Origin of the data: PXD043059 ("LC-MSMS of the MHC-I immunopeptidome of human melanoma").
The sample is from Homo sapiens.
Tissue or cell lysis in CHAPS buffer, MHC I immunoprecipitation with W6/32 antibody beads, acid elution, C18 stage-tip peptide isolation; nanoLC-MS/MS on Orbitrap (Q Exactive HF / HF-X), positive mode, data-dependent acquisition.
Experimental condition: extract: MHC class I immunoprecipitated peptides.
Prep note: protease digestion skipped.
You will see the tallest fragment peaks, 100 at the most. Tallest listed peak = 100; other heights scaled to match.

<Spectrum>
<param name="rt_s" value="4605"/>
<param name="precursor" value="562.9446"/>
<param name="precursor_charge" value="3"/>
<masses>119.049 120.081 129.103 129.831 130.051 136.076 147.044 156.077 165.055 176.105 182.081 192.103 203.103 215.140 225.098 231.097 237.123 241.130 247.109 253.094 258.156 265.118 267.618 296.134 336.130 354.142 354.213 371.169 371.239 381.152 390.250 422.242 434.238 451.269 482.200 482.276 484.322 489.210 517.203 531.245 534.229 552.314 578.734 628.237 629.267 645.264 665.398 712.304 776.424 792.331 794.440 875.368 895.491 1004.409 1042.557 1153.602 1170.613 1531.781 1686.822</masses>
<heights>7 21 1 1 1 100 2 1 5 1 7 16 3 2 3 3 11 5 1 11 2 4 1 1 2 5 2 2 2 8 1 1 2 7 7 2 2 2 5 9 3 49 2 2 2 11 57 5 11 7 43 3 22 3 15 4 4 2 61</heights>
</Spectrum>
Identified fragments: y_1 +Y = 182.081; y_3 +RL = 451.269; y_4 +T = 552.314; y_5 +L = 665.398; y_6 +E = 794.440; y_7 +T = 895.491; y_8 +F = 1042.557; y_9 +Q = 1170.613; b_2 +YT = 265.118; b_4 +DH = 517.203; b_5 +Q = 645.264; b_6 +F = 792.331; y_3-NH3 = 434.238; y_6-H2O = 776.424; b_2-H2O = 247.109; b_5-NH3 = 628.237; b_7-H2O = 875.368; b_8-H2O = 1004.409; a_2 = 237.123; a_4 = 489.210; parent = 1686.822; int. TE-CO = 203.103; int. LT = 215.140; int. DH-CO = 225.098; int. TE = 231.097; int. DH = 253.094; int. TR = 258.156; int. TDH-H2O = 336.130; int. TDH = 354.142; int. LTR = 371.239; int. DHQ = 381.152; int. TDHQ = 482.200; int. LTRL = 484.322; imm F = 120.081; imm Y = 136.076
Proposed peptide: YTDHQFTELTRLY, probability 99%
Elemental formula: C77H111N19O24 | Calculated monoisotopic mass: 1685.8049 Da | Precursor mass error: +4.2 ppm | Precursor neutral mass: 1685.812 Da | Residues whose order the peaks leave open: Y1-T2, D3-H4, R11-L12